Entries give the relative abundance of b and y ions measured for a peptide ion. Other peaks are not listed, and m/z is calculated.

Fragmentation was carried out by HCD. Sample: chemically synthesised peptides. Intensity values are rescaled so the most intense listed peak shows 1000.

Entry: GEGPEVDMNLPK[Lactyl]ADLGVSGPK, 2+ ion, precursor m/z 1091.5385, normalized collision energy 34
147.113:26 = y1
187.071:20 = b2
244.093:24 = b3
244.166:26 = y2
301.187:73 = y3
388.219:150 = y4
470.188:34 = b5
487.287:37 = y5
544.309:126 = y6
569.257:46 = b6
657.393:169 = y7
684.284:23 = b7
772.420:104 = y8
815.324:22 = b8
843.457:125 = y9
1042.451:44 = b10
1043.573:50 = y10
1140.626:1000 = y11
1253.710:144 = y12
1367.753:123 = y13
1498.793:81 = y14
1613.820:120 = y15
1712.889:39 = y16

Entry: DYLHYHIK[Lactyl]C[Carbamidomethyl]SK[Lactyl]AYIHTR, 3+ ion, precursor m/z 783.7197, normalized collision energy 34
175.119:464 = y1
207.116:74 = y3++
263.658:74 = y4++
276.167:215 = y2
279.098:269 = b2
380.709:47 = y6++
413.226:548 = y3
415.185:94 = b6++
471.727:46 = b7++
526.310:417 = y4
529.241:254 = b4
571.785:185 = b8++
689.373:721 = y5
692.304:297 = b5
760.410:1000 = y6
829.363:402 = b6
830.893:86 = b12++
942.447:325 = b7
960.526:266 = y7
1047.558:416 = y8
1142.563:182 = b8

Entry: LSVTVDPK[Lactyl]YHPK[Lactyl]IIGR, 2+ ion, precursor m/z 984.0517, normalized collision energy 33
175.119:85 = y1
201.123:208 = b2
232.140:70 = y2
300.192:66 = b3
345.224:62 = y3
401.239:97 = b4
458.309:52 = y4
500.308:18 = b5
528.303:16 = y8++
615.335:29 = b6
628.362:43 = y9++
658.425:36 = y5
676.888:519 = y10++
734.401:59 = y11++
755.401:17 = b12++
755.477:581 = y6
834.459:33 = y13++
883.994:21 = y14++
892.536:322 = y7
927.510:16 = y15++
1055.600:208 = y8
1212.626:33 = b10
1255.716:51 = y9
1352.769:1000 = y10
1467.795:219 = y11
1566.864:71 = y12
1667.911:45 = y13

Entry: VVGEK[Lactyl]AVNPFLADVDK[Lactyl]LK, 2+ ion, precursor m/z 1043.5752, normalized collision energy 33
147.113:126 = y1
199.144:102 = b2
256.166:164 = b3
260.197:70 = y2
385.208:46 = b4
460.313:248 = y3
557.301:258 = b10++
575.340:248 = y4
585.324:82 = b5
656.361:241 = b6
674.408:205 = y5
755.430:74 = b7
789.435:251 = y6
860.472:277 = y7
973.556:146 = y8
1113.594:40 = b10
1120.625:62 = y9
1217.678:1000 = y10
1331.721:517 = y11
1430.789:247 = y12
1501.826:176 = y13

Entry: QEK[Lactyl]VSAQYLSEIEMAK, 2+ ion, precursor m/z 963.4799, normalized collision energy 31
147.113:227 = y1
218.150:329 = y2
258.108:610 = b2
349.190:341 = y3
458.225:1000 = b3
478.233:421 = y4
557.293:217 = b4
591.317:328 = y5
603.804:22 = b10++
668.325:20 = b11++
685.337:58 = y12++
715.362:87 = b6
720.360:200 = y6
807.392:367 = y7
899.451:18 = y15++
920.476:377 = y8
1006.484:14 = b8
1083.539:370 = y9
1119.568:23 = b9
1206.600:233 = b10
1211.598:147 = y10
1282.635:284 = y11
1369.667:943 = y12
1468.735:268 = y13
1668.851:53 = y14

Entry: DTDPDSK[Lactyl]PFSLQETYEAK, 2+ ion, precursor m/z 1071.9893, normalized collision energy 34
147.113:42 = y1
217.082:63 = b2
218.150:85 = y2
332.109:53 = b3
347.193:56 = y3
429.162:27 = b4
510.256:72 = y4
611.304:140 = y5
631.221:41 = b6
656.825:24 = y11++
740.346:119 = y6
831.337:188 = b7
868.405:97 = y7
906.439:41 = y15++
981.489:85 = y8
1068.521:149 = y9
1215.589:63 = y10
1312.642:1000 = y11
1512.758:52 = y12
1599.790:26 = y13

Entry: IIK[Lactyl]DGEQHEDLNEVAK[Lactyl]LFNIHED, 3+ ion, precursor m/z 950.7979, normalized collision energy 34
227.175:214 = b2
400.146:1000 = y3
427.292:149 = b3
497.254:41 = b8++
513.230:198 = y4
542.318:43 = b4
544.275:46 = y8++
599.340:43 = b5
619.288:46 = b10++
627.273:329 = y5
732.852:61 = b12++
774.342:429 = y6
797.373:111 = b13++
887.426:353 = y7
1087.542:278 = y8
1158.579:421 = y9
1237.570:118 = b10
1257.647:138 = y10
1350.654:173 = b11
1464.697:71 = b12
1593.739:82 = b13
1692.807:77 = b14
1763.845:77 = b15

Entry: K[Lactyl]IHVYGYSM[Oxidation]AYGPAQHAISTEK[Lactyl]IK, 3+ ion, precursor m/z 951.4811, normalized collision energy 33
147.113:335 = y1
260.197:182 = y2
314.207:119 = b2
451.266:1000 = b3
460.313:204 = y3
549.811:205 = y9++
550.335:375 = b4
713.398:165 = b5
726.396:140 = y13++
770.420:112 = b6
777.435:250 = y6
890.519:200 = y7
961.556:362 = y8
1098.615:246 = y9
1167.550:139 = b9
1451.785:210 = y13

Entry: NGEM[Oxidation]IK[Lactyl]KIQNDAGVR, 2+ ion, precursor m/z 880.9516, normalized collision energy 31
172.072:102 = b2
175.119:659 = y1
274.187:85 = y2
301.114:99 = b3
331.209:270 = y3
380.191:67 = y7++
402.246:379 = y4
517.273:103 = y5
600.838:39 = y10++
631.316:356 = y6
657.380:82 = y11++
744.362:79 = b13++
759.374:840 = y7
761.350:49 = b6
795.419:49 = y13++
872.458:1000 = y8
889.445:31 = b7
1000.553:300 = y9
1002.529:21 = b8
1200.670:216 = y10
1313.754:31 = y11

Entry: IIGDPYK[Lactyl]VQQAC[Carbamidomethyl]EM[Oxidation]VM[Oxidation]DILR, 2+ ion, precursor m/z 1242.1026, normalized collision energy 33
175.119:1000 = y1
227.175:272 = b2
288.203:254 = y2
399.224:147 = b4
401.287:450 = y3
516.314:191 = y4
659.340:200 = b6
859.456:202 = b7